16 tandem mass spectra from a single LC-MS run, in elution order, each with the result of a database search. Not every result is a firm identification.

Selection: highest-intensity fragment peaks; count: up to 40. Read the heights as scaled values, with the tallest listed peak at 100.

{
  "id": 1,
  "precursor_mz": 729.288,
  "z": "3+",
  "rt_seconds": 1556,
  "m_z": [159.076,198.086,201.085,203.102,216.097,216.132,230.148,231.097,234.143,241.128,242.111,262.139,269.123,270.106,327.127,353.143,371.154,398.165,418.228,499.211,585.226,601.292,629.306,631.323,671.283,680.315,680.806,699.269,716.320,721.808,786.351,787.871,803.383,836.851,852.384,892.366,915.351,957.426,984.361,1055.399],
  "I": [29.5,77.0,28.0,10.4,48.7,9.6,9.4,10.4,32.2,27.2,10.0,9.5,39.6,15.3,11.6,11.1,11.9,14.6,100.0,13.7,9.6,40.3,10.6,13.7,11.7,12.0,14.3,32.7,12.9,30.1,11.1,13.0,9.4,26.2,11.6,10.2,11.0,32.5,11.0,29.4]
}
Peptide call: AGSAETESATKAS(+79.97)TDNS(+79.97)PSSK (80%); alternatively AGSAETES(+79.97)ATKASTDNS(+79.97)PSSK (5%); alternatively AGSAETESAT(+79.97)KASTDNS(+79.97)PSSK (5%)
These differ only in where the modification sits.
Labelled peaks (best match):
| m/z | ion |
|---|---|
| 159.076 | internal-SA |
| 198.086 | b3-H2O |
| 201.085 | internal-AE |
| 203.102 | internal-ET-CO |
| 216.097 | b3 |
| 216.132 | y2-H2O |
| 230.148 | internal-TK |
| 231.097 | internal-ET |
| 234.143 | y2 |
| 269.123 | b4-H2O |
| 398.165 | b5-H2O |
| 418.228 | y4 |
| 499.211 | b6-H2O |
| 585.226 | y5 |
| 601.292 | y6-H3PO4 |
| 699.269 | y6 |
| 716.320 | y7-H3PO4 |
| 721.808 | y14-H3PO4^2 |
| 836.851 | y16-H3PO4^2 |
| 915.351 | y8 |
| 984.361 | y9-H3PO4 |
| 1055.399 | y10-H3PO4 |

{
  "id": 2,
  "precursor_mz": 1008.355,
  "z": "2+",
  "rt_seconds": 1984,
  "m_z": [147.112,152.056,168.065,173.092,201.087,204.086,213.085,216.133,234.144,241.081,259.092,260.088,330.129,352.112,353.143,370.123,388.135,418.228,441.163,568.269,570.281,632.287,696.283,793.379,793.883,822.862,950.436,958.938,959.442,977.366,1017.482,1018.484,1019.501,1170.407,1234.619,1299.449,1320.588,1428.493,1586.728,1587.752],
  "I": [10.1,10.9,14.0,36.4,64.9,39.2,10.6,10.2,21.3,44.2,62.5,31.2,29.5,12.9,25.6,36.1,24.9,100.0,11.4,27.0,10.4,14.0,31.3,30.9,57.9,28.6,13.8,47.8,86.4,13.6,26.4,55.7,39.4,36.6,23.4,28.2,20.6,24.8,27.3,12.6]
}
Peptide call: AEEEEEEEDDDSGEEM(+15.99)K (90%)
Labelled peaks:
| m/z | ion |
|---|---|
| 147.112 | y1 |
| 173.092 | a2 |
| 201.087 | b2 |
| 260.088 | internal-DSG |
| 330.129 | b3 |
| 370.123 | internal-EEE-H2O |
| 388.135 | internal-EEE |
| 441.163 | b4-H2O |
| 632.287 | y6-CH4SO |
| 696.283 | y6 |
| 977.366 | y9-CH4SO |
| 1170.407 | y10 |
| 1299.449 | y11 |
| 1428.493 | y12 |

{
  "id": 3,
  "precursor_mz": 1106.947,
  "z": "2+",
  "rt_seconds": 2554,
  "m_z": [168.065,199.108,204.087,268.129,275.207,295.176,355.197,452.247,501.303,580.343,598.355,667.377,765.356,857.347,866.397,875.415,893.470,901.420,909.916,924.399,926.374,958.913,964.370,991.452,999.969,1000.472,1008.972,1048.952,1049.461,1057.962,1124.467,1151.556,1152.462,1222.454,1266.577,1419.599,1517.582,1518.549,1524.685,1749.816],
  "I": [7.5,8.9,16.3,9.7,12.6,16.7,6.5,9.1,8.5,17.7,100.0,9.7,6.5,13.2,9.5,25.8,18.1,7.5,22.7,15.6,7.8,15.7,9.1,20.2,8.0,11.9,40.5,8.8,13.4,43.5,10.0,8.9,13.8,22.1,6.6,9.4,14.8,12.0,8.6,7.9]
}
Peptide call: TPS(+79.97)PKEEDEEPES(+79.97)PPEKK (99%)
Labelled peaks:
| m/z | ion |
|---|---|
| 199.108 | b2 |
| 268.129 | b3-H3PO4 |
| 275.207 | y2 |
| 355.197 | internal-PKE |
| 452.247 | internal-PPEK |
| 501.303 | y4 |
| 580.343 | y5-H2O |
| 598.355 | y5 |
| 667.377 | y6-H3PO4 |
| 765.356 | y6 |
| 866.397 | b8-H3PO4 |
| 875.415 | y15-H3PO4^2 |
| 893.470 | y8-H3PO4 |
| 924.399 | y15^2 |
| 958.913 | y16-H3PO4^2 |
| 964.370 | b8 |
| 991.452 | y8 |
| 1057.962 | precursor-H3PO4^2 |
| 1124.467 | b10-H3PO4 |
| 1151.556 | y10-H3PO4 |
| 1222.454 | b10 |
| 1266.577 | y11-H3PO4 |
| 1517.582 | b13-H3PO4 |
| 1524.685 | y13-H3PO4 |
| 1749.816 | y15-H3PO4 |

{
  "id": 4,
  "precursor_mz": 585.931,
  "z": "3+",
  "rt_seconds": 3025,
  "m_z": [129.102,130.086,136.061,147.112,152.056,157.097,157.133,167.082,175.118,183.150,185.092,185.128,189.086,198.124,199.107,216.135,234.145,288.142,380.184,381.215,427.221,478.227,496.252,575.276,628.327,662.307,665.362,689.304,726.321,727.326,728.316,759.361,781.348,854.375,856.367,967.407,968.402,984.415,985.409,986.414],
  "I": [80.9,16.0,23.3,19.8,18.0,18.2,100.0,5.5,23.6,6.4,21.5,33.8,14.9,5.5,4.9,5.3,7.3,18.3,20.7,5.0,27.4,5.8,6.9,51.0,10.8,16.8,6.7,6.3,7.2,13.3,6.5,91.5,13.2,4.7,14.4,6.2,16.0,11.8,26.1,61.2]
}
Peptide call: TSSKESS(+79.97)PIPSPTSDR (60%); alternatively TSSKES(+79.97)SPIPSPTSDR (15%); alternatively TSS(+79.97)KESSPIPSPTSDR (5%)
These differ only in where the modification sits.
Labelled peaks (best match):
| m/z | ion |
|---|---|
| 175.118 | y1 |
| 189.086 | b2 |
| 288.142 | y5^2 |
| 380.184 | y7^2 |
| 478.227 | y4 |
| 575.276 | y5 |
| 662.307 | y6 |
| 689.304 | b7-H3PO4 |
| 759.361 | y7 |

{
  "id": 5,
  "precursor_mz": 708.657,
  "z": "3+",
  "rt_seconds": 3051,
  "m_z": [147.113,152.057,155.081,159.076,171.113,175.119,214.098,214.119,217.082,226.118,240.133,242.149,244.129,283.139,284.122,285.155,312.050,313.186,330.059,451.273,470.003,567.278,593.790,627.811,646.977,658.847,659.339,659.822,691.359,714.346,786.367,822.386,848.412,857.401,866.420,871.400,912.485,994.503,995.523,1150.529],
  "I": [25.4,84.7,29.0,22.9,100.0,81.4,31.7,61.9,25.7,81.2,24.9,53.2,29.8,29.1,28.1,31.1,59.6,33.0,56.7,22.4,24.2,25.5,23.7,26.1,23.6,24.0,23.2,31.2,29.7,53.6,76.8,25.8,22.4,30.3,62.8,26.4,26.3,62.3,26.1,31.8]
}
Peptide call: VAAAAAGSGPSPPGS(+79.97)PGHDRER (85%); alternatively something else (15%)
Protein match: Phosphatidylinositol 4-kinase type 2 (PI4K2A, A0A1D5QJT5)
Labelled peaks:
| m/z | ion |
|---|---|
| 171.113 | b2 |
| 175.119 | y1 |
| 214.119 | internal-AAA |
| 242.149 | b3 |
| 285.155 | internal-AAAA |
| 313.186 | b4 |
| 593.790 | y11-H3PO4^2 |
| 714.346 | y14-H3PO4^2 |
| 786.367 | y16-H3PO4^2 |
| 848.412 | y7-H2O |
| 857.401 | y18-H3PO4^2 |
| 866.420 | y7 |

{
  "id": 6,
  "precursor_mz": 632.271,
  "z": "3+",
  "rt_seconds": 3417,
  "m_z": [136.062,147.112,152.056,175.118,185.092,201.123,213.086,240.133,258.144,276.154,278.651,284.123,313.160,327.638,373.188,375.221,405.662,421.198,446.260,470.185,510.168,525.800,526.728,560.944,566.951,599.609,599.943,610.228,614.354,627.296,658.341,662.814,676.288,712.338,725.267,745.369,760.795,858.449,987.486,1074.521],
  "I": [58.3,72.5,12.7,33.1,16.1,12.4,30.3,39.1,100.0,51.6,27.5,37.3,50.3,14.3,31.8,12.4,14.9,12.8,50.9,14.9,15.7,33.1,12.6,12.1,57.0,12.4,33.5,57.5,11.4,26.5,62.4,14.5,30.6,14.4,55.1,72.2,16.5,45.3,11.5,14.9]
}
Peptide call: SS(+79.97)RRSS(+79.97)SELSPDAVEK (20%); alternatively S(+79.97)SRRSS(+79.97)SELSPDAVEK (20%); alternatively SSRRS(+79.97)S(+79.97)SELSPDAVEK (15%); alternatively SS(+79.97)RRSSS(+79.97)ELSPDAVEK (10%); alternatively something else (35%)
These differ only in where the modification sits.
Labelled peaks (best match):
| m/z | ion |
|---|---|
| 147.112 | y1 |
| 185.092 | internal-SP |
| 201.123 | internal-LS |
| 213.086 | internal-PD |
| 258.144 | y2-H2O |
| 276.154 | y2 |
| 278.651 | b5-H3PO4^2 |
| 284.123 | b4^2 |
| 313.160 | b3-H3PO4 |
| 327.638 | b5^2 |
| 373.188 | y7^2 |
| 375.221 | y3 |
| 405.662 | b7-H3PO4^2 |
| 446.260 | y4 |
| 470.185 | b8-H3PO4^2 |
| 510.168 | b8-H2O^2 |
| 526.728 | b9-H3PO4^2 |
| 599.609 | precursor-H3PO4^3 |
| 610.228 | b10-H2O^2 |
| 658.341 | y6 |
| 676.288 | b12-H3PO4^2 |
| 725.267 | b12^2 |
| 745.369 | y7 |
| 760.795 | b13^2 |
| 858.449 | y8 |
| 987.486 | y9 |
| 1074.521 | y10 |

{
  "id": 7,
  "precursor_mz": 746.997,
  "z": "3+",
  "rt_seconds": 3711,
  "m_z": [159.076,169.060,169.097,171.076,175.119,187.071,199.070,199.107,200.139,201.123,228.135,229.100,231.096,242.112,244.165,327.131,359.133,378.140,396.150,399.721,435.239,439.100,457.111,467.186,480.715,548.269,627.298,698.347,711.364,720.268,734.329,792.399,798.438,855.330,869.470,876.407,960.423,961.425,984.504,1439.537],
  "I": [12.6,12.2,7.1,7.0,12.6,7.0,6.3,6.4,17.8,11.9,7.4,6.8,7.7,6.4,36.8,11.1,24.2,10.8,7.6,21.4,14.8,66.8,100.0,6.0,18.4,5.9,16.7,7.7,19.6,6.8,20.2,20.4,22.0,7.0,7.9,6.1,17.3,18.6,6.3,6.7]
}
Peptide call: ASTDNS(+79.97)PSSKAEDAPAKEEPK (80%); alternatively AST(+79.97)DNSPSSKAEDAPAKEEPK (5%); alternatively something else (15%)
These differ only in where the modification sits.
Labelled peaks (best match):
| m/z | ion |
|---|---|
| 159.076 | b2 |
| 242.112 | b3-H2O |
| 244.165 | y2 |
| 399.721 | y7^2 |
| 435.239 | y8^2 |
| 548.269 | y10-H2O^2 |
| 792.399 | y15^2 |
| 798.438 | y7 |
| 869.470 | y8 |
| 984.504 | y9 |

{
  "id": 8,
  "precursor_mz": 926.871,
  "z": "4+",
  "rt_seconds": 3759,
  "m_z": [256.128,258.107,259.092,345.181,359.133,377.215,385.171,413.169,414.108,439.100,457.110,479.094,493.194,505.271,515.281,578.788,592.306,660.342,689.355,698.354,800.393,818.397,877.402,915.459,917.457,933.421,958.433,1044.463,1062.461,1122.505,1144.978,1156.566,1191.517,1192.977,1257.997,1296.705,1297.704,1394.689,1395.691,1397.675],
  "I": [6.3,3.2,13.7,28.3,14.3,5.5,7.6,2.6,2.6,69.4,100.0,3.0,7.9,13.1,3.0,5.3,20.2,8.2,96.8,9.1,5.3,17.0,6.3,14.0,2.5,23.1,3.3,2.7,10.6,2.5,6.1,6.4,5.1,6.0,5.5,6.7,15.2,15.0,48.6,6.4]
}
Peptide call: S(+79.97)VSEPAEDKKEQESDEEEEEEEEDEPSGATTR (40%); alternatively SVS(+79.97)EPAEDKKEQESDEEEEEEEEDEPSGATTR (30%); alternatively SVSEPAEDKKEQES(+79.97)DEEEEEEEEDEPSGATTR (20%)
These differ only in where the modification sits.
Labelled peaks (best match):
| m/z | ion |
|---|---|
| 256.128 | b3-H3PO4 |
| 345.181 | y7^2 |
| 377.215 | y3 |
| 385.171 | b4-H3PO4 |
| 505.271 | y5 |
| 592.306 | y6 |
| 689.355 | y7 |
| 800.393 | y8-H2O |
| 818.397 | y8 |
| 933.421 | y9 |
| 1044.463 | y10-H2O |
| 1062.461 | y10 |
| 1191.517 | y11 |
| 1192.977 | b20^2 |

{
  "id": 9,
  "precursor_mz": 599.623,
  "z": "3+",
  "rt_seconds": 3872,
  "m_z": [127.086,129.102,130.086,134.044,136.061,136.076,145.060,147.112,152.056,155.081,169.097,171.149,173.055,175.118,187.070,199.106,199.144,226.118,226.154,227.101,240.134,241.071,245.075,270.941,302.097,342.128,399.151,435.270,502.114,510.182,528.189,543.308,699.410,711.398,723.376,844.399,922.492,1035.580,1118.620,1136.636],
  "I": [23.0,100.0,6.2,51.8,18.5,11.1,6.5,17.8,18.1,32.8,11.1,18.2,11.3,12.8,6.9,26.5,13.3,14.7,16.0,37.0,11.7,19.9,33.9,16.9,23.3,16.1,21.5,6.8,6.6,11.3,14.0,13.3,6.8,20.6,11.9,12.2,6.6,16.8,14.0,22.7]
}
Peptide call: VVVHKETEITPEDGED (90%)
Labelled peaks:
| m/z | ion |
|---|---|
| 134.044 | y1 |
| 171.149 | a2 |
| 199.144 | b2 |
| 245.075 | y2-H2O |
| 302.097 | y3-H2O |
| 342.128 | internal-PED |
| 399.151 | internal-PEDG |
| 435.270 | b4 |
| 528.189 | internal-PEDGE |
| 922.492 | b8 |
| 1035.580 | b9 |
| 1118.620 | b10-H2O |
| 1136.636 | b10 |

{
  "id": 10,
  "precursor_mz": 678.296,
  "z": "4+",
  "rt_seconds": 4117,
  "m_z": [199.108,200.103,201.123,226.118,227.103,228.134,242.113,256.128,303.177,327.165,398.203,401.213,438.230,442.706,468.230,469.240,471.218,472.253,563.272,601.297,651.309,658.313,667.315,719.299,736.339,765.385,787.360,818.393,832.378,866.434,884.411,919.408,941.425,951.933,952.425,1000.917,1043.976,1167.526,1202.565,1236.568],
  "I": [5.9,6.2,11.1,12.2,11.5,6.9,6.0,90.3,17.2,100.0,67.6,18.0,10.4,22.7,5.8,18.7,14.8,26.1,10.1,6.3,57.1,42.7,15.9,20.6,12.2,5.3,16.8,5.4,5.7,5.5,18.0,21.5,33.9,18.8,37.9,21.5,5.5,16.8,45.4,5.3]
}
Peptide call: (+42.01)-AAAAAAGPSPGSRPGDS(+79.97)PEGPEGEAPER (85%); alternatively (+42.01)-AAAAAAGPSPGS(+79.97)RPGDSPEGPEGEAPER (15%)
These differ only in where the modification sits.
Labelled peaks (best match):
| m/z | ion |
|---|---|
| 199.108 | internal-PE-CO |
| 200.103 | internal-AAG |
| 226.118 | internal-AGP |
| 227.103 | internal-PE |
| 228.134 | a3 |
| 242.113 | internal-GPS |
| 256.128 | b3 |
| 327.165 | b4 |
| 398.203 | b5 |
| 401.213 | y3 |
| 442.706 | y8^2 |
| 469.240 | b6 |
| 471.218 | y9^2 |
| 472.253 | y4 |
| 601.297 | y5 |
| 658.313 | y6 |
| 787.360 | y7 |
| 884.411 | y8 |
| 941.425 | y9 |
| 951.933 | y19-H3PO4^2 |
| 1000.917 | y19^2 |
| 1043.976 | y21-H3PO4^2 |
| 1167.526 | y11 |

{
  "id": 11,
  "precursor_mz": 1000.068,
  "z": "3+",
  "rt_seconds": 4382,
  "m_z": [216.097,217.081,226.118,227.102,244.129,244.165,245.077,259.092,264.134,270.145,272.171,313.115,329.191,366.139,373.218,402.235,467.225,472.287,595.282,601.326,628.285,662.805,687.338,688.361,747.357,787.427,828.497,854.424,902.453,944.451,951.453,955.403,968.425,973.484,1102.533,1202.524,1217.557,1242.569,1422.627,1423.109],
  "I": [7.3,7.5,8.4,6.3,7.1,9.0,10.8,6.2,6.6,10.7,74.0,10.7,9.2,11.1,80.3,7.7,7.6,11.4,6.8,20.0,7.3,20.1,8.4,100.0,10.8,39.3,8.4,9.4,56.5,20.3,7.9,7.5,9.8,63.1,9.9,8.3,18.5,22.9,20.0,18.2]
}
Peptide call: VTS(+79.97)PSSSSSSSSSDSESDDEADVSEVTPR (20%); alternatively VTSPSSSSSSSSSDSES(+79.97)DDEADVSEVTPR (10%); alternatively VTSPSSSSSSSSSDS(+79.97)ESDDEADVSEVTPR (5%); alternatively VTSPSSSSS(+79.97)SSSSDSESDDEADVSEVTPR (5%); alternatively something else (60%)
These differ only in where the modification sits.
Labelled peaks (best match):
| m/z | ion |
|---|---|
| 217.081 | internal-SE |
| 245.077 | internal-DE |
| 270.145 | b3-H3PO4 |
| 272.171 | y2 |
| 373.218 | y3 |
| 472.287 | y4 |
| 601.326 | y5 |
| 628.285 | b7-H3PO4 |
| 688.361 | y6 |
| 787.427 | y7 |
| 902.453 | y8 |
| 973.484 | y9 |
| 1102.533 | y10 |
| 1217.557 | y11 |

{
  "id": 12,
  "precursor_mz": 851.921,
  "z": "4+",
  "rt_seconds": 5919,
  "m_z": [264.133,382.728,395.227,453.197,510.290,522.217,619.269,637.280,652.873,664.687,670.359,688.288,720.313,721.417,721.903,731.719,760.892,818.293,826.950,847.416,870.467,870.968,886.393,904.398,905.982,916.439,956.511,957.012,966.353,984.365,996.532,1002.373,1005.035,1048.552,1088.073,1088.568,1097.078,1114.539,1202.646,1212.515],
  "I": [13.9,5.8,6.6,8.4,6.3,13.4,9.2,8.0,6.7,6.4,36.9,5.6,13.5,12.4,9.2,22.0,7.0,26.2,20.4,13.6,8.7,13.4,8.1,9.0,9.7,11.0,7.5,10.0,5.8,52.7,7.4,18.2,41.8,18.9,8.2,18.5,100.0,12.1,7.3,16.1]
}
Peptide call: TPS(+79.97)PPEEPSPLPSPTASPNHTLAPASPAPARPR (45%); alternatively T(+79.97)PSPPEEPSPLPSPTASPNHTLAPASPAPARPR (40%)
These differ only in where the modification sits.
Labelled peaks (best match):
| m/z | ion |
|---|---|
| 382.728 | y7^2 |
| 395.227 | internal-PSPL |
| 453.197 | internal-PPEE |
| 510.290 | y10^2 |
| 637.280 | internal-PPEEPS |
| 652.873 | y13^2 |
| 670.359 | y20^3 |
| 720.313 | b7-H3PO4 |
| 731.719 | y22^3 |
| 818.293 | b7 |
| 826.950 | y16^2 |
| 847.416 | precursor-H2O^4 |
| 870.467 | y17^2 |
| 870.968 | y17^2 isotope |
| 904.398 | b9-H3PO4 |
| 905.982 | y18^2 |
| 956.511 | y19^2 |
| 957.012 | y19^2 isotope |
| 984.365 | b9-H2O |
| 1002.373 | b9 |
| 1005.035 | y20^2 |
| 1048.552 | y21^2 |
| 1088.073 | y22-H2O^2 |
| 1088.568 | y22-NH3^2 |
| 1097.078 | y22^2 |
| 1114.539 | b11-H3PO4 |
| 1212.515 | b11 |

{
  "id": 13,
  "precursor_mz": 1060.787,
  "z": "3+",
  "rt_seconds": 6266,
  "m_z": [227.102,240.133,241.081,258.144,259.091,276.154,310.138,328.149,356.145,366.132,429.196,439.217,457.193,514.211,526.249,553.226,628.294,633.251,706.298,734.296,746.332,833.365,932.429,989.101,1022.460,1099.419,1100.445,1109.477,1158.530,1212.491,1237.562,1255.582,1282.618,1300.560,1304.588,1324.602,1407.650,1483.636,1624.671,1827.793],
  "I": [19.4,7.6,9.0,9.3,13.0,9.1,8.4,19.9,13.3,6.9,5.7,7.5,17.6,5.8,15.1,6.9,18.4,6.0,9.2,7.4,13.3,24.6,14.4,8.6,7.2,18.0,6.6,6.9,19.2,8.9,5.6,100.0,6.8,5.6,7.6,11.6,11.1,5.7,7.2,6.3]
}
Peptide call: TPEEGGYSYDISEKTTS(+79.97)PPEVSGYSYEK (85%); alternatively TPEEGGYSYDISEKT(+79.97)TSPPEVSGYSYEK (5%)
These differ only in where the modification sits.
Labelled peaks (best match):
| m/z | ion |
|---|---|
| 227.102 | internal-PE |
| 241.081 | internal-EE-H2O |
| 258.144 | y2-H2O |
| 259.091 | internal-EE |
| 276.154 | y2 |
| 310.138 | b3-H2O |
| 328.149 | b3 |
| 356.145 | internal-PEE |
| 429.196 | a4 |
| 439.217 | y3 |
| 457.193 | b4 |
| 514.211 | b5 |
| 526.249 | y4 |
| 553.226 | b6-H2O |
| 628.294 | y11^2 |
| 633.251 | internal-PEEGGY |
| 706.298 | a7 |
| 734.296 | b7 |
| 746.332 | y6 |
| 833.365 | y7 |
| 932.429 | y8 |
| 1099.419 | b10 |
| 1158.530 | y10 |
| 1212.491 | b11 |
| 1237.562 | y11-H2O |
| 1255.582 | y11 |
| 1324.602 | y12-H3PO4 |
| 1624.671 | y14 |
| 1827.793 | b17-H3PO4 |

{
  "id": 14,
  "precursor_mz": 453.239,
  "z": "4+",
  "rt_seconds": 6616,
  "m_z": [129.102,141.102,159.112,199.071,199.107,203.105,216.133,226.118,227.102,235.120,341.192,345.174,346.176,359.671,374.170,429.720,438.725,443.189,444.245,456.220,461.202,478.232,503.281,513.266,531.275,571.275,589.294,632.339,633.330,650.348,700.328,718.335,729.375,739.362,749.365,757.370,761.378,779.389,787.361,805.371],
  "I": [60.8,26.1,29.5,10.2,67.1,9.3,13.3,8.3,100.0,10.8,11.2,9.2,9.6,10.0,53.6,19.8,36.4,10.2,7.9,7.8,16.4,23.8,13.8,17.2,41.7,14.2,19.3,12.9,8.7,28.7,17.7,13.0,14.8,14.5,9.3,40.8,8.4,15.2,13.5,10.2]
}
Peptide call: DKPHVNVGTIGHVDHGK (90%)
Labelled peaks:
| m/z | ion |
|---|---|
| 129.102 | y1-H2O |
| 216.133 | a2 |
| 226.118 | b2-H2O |
| 227.102 | b2-NH3 |
| 341.192 | y3 |
| 346.176 | b6^2 |
| 456.220 | y4 |
| 478.232 | b4 |
| 749.365 | y7 |

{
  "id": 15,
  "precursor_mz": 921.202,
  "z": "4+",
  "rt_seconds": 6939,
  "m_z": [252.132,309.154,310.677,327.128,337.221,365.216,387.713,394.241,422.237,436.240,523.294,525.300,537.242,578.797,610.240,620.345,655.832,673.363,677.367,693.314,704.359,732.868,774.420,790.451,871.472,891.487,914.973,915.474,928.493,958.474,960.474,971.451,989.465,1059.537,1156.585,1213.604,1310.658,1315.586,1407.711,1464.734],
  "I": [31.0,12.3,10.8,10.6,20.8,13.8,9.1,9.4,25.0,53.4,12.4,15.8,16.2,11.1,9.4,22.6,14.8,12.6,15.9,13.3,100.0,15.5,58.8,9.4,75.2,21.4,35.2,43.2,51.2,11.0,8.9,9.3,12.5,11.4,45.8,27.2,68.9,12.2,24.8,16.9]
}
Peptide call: EKVVS(+79.97)PPATPDNPADSPAPGPLGPPGPMGPPGPPGPPR (90%)
Labelled peaks:
| m/z | ion |
|---|---|
| 252.132 | internal-PGP |
| 309.154 | internal-GPPG |
| 310.677 | y6^2 |
| 327.128 | internal-PDN |
| 365.216 | internal-PGPL |
| 387.713 | y8^2 |
| 422.237 | internal-PGPLG |
| 436.240 | y9^2 |
| 523.294 | y5 |
| 525.300 | b5-H3PO4 |
| 537.242 | internal-PPGPMG |
| 578.797 | y12^2 |
| 610.240 | internal-PDNPAD |
| 620.345 | y6 |
| 655.832 | y14^2 |
| 677.367 | y7 |
| 704.359 | y15^2 |
| 732.868 | y16^2 |
| 774.420 | y8 |
| 871.472 | y9 |
| 891.487 | b9-H3PO4 |
| 914.973 | y20^2 |
| 915.474 | y20^2 isotope |
| 928.493 | y10 |
| 971.451 | b9-H2O |
| 989.465 | b9 |
| 1059.537 | y11 |
| 1156.585 | y12 |
| 1213.604 | y13 |
| 1310.658 | y14 |
| 1315.586 | b12 |
| 1407.711 | y15 |
| 1464.734 | y16 |

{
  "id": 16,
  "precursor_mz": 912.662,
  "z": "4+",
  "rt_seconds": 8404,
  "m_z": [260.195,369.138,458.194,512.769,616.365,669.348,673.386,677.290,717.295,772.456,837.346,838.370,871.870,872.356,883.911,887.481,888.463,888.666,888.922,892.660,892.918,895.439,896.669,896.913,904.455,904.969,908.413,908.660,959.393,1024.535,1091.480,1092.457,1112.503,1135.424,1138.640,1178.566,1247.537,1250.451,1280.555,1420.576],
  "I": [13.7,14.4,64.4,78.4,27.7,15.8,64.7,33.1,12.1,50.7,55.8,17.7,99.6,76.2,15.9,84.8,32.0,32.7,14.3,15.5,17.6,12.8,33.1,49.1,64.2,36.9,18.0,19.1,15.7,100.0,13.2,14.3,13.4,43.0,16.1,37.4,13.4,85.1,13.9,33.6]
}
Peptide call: RGEDAGMSSEDDGLPRS(+79.97)PPEM(+15.99)SLLHDVGPGTTIK (90%)
Labelled peaks:
| m/z | ion |
|---|---|
| 260.195 | y2 |
| 458.194 | b4 |
| 512.769 | y10^2 |
| 616.365 | y6 |
| 673.386 | y7 |
| 717.295 | b7 |
| 772.456 | y8 |
| 837.346 | b16^2 |
| 871.870 | b17-H3PO4^2 |
| 887.481 | y9 |
| 895.439 | y17-H2O^2 |
| 904.455 | y17^2 |
| 908.413 | precursor-NH3^4 |
| 908.660 | precursor-NH3^4 isotope |
| 959.393 | b26^3 |
| 1024.535 | y10 |
| 1135.424 | b11 |
| 1250.451 | b12 |
| 1420.576 | b14 |

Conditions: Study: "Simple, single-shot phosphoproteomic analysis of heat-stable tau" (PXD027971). Organisms in this study: Macaca mulatta and Rattus norvegicus. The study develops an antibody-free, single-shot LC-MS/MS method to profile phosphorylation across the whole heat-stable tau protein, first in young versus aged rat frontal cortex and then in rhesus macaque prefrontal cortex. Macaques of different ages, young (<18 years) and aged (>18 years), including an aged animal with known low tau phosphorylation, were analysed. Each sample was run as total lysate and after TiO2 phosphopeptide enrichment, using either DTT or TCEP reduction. Heat-stable (boiled, high salt, beta-mercaptoethanol) brain lysate; DTT or TCEP reduction, iodoacetamide alkylation, trypsin digestion, C18 desalting; total or TiO2-enriched phosphopeptides; nanoAcquity C18 140 min gradient, Q Exactive Plus, top-20 DDA HCD. Peptides were produced with trypsin as the protease.